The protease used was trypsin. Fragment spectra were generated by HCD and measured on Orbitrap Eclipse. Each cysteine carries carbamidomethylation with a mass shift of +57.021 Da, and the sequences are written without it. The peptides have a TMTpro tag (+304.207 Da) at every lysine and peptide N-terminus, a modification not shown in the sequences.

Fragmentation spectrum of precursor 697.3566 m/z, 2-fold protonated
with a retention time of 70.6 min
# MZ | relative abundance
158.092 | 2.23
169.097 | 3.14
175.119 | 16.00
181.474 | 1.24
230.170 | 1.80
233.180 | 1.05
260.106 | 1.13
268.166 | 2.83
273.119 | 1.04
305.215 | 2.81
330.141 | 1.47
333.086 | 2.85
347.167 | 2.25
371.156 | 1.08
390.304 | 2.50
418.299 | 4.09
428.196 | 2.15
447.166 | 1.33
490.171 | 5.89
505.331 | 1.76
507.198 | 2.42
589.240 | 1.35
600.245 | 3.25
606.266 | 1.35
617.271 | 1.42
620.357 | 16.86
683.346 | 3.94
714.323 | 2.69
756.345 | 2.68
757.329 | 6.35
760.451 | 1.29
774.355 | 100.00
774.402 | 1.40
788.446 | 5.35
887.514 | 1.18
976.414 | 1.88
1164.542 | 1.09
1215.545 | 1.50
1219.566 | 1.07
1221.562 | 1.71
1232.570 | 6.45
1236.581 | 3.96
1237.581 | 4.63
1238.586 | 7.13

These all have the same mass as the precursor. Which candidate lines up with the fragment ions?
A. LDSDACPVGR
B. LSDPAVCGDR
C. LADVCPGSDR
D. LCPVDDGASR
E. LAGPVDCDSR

The answer is B. b and y ions that find a matching peak: 5 for A, 11 for B, 3 for C, 3 for D and 3 for E.

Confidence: secure
Assigned peaks:
y1 175.119
y3 347.167
y4 507.198
y5 606.266
y7 774.355
y9 976.414
b1 418.299
b2 505.331
b3 620.357
b5 788.446
b6 887.514
y1-NH3 158.092
y2-NH3 273.119
y3-NH3 330.141
y4-NH3 490.171
y5-NH3 589.240
y7-H2O 756.345
y7-NH3 757.329
a1 390.304
a5 760.451
internal PA 169.097
internal VC 260.106
internal PAV 268.166
internal CGD 333.086
internal SDPA 371.156
internal PAVC 428.196
internal PAVCGD 600.245
whole tag 305.215